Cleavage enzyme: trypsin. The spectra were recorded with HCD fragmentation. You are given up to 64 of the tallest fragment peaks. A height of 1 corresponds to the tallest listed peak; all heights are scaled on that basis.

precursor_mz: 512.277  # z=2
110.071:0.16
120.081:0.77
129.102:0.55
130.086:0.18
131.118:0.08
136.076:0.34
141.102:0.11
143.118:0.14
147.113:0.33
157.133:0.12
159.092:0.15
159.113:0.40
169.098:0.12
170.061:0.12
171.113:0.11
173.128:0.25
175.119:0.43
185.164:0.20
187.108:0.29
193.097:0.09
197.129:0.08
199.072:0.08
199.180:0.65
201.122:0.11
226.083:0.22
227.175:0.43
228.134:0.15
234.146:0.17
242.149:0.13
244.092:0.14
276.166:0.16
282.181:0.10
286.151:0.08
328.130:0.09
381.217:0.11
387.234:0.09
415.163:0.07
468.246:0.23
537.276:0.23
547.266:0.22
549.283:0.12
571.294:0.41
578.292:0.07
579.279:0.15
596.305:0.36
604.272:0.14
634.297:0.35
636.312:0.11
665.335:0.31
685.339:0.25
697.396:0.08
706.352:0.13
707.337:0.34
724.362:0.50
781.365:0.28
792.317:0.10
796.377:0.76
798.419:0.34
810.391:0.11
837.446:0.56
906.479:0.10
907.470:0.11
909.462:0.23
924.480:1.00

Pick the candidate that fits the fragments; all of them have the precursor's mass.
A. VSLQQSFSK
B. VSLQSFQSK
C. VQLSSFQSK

VSLQQSFSK, labeled A. A count of matched b and y ions gives 9 for A, 7 for B and 5 for C.

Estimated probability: 99%
Ions assigned: 120.081 Imm-F, 129.102 y1-H2O, 130.086 y1-NH3, 147.113 y1, 159.113 a2, 169.098 b2-H2O, 187.108 b2, 234.146 y2, 282.181 b3-H2O, 381.217 y3, 468.246 y4, 578.292 y5-H2O, 579.279 y5-NH3, 596.305 y5, 706.352 y6-H2O, 707.337 y6-NH3, 724.362 y6, 837.446 y7, 924.480 y8